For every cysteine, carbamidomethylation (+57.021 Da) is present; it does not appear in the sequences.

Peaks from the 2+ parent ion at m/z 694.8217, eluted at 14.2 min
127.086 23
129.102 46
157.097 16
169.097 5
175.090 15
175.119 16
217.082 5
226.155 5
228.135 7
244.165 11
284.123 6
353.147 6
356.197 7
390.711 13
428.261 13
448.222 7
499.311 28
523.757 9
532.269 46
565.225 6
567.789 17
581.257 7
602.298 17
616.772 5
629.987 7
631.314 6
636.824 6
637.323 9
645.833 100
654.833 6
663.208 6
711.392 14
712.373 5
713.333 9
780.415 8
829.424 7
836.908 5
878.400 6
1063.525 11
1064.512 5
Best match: GVAPADS[Phospho]PDAPRR
Posterior probability: 0.99
Elemental formula: C54H90N19O22P
Error: +3.1 ppm
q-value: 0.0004
Source protein: Ankyrin repeat and IBR domain-containing protein 1 (Ankib1, Q6ZPS6)
Position in protein: 732-744
Order taken from the database: G1-V2, P4-D6, P8-D9, A10-R12
Peak annotations: 645.833 -> p-H3PO4(2+), 129.102 -> a_2, 532.269 -> y_10-H3PO4(2+), 499.311 -> y_4, 567.789 -> y_11-H3PO4(2+), 157.097 -> b_2, 175.119 -> y_1, 711.392 -> y_6, 390.711 -> y_7-H3PO4(2+), 1063.525 -> y_10-H3PO4, 780.415 -> y_7-H3PO4, 356.197 -> y_6(2+), 448.222 -> y_8-H3PO4(2+), 228.135 -> b_3, 581.257 -> y_10(2+), 663.208 -> int(PADS[Phospho]PD), 284.123 -> int(PAD), 878.400 -> y_7, 616.772 -> y_11(2+), 169.097 -> int(AP)

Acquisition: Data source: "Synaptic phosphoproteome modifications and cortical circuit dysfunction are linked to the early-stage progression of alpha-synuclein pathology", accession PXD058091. Source species: Mus musculus. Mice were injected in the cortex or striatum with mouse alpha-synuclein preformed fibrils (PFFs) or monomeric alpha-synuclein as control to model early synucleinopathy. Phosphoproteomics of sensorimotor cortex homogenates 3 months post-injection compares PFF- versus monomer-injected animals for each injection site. The sample was digested using trypsin. Spectra from Orbitrap Fusion Lumos, fragmentation method HCD.